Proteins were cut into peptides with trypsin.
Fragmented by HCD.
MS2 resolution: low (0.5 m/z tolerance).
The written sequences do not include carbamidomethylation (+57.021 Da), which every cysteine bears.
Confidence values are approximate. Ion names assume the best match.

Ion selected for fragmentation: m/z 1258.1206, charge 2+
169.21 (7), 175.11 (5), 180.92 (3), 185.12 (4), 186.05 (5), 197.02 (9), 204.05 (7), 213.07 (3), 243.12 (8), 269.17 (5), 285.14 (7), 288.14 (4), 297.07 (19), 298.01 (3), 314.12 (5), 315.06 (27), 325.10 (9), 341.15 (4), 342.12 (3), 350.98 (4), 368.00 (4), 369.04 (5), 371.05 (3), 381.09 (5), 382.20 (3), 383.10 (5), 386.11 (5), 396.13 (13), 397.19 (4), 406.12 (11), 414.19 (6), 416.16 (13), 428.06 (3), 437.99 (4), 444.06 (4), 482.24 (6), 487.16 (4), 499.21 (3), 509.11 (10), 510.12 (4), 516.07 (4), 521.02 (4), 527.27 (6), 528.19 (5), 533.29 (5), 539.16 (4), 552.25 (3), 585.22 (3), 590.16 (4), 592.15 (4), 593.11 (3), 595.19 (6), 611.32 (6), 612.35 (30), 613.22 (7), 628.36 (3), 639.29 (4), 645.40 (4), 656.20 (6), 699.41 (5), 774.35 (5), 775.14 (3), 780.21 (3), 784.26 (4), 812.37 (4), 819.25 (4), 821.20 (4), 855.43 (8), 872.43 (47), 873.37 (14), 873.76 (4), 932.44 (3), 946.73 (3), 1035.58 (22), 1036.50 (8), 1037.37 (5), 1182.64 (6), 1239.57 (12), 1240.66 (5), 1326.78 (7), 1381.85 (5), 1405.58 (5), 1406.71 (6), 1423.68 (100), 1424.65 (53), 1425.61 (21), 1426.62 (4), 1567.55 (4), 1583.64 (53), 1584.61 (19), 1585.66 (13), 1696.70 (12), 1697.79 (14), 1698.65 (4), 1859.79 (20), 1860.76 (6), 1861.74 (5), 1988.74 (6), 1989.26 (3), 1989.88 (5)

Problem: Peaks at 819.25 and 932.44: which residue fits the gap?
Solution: A difference of 113.19 is observed; it matches leucine or isoleucine (L/I), residue mass 113.08.

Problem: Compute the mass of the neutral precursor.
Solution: 2514.227 Da, obtained as 2 × (m/z − 1.00728).

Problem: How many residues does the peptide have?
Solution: Peptide length = 21 residues.

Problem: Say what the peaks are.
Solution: {"y1": 175.11, "y2": 288.14, "b3-H2O": 297.07, "b3": 315.06, "a4": 386.11, "b4-H2O": 396.13, "b4": 414.19, "y3": 416.16, "a5": 499.21, "b5-H2O": 509.11, "b5": 527.27, "y5": 612.35, "y5 isotope": 613.22, "b6-NH3": 639.29, "b6": 656.20, "b7": 819.25, "y7-NH3": 855.43, "y7": 872.43, "y7 isotope": 873.37, "b8": 932.44, "y8": 1035.58, "y8 isotope": 1036.50, "y9": 1182.64, "y10": 1239.57, "y10 isotope": 1240.66, "y12-H2O": 1405.58, "y12-NH3": 1406.71, "y12": 1423.68, "y12 isotope": 1424.65, "y13": 1583.64, "y13 isotope": 1584.61, "y14": 1696.70, "y14 isotope": 1697.79, "y15": 1859.79, "y15 isotope": 1860.76}

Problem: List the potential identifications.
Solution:
#1 EGQVLEYLCPSGFYPYPVQIR, 99%

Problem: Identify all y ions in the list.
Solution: y1, y2, y3, y5, y7, y8, y9, y10, y12, y13, y14 and y15.

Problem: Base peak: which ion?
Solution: What appears at m/z 1423.68 is y12, namely the last 12 residues (PSGFYPYPVQIR), charge 1+.

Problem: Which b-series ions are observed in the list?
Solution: b3, b4, b5, b6, b7 and b8.

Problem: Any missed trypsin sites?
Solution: No.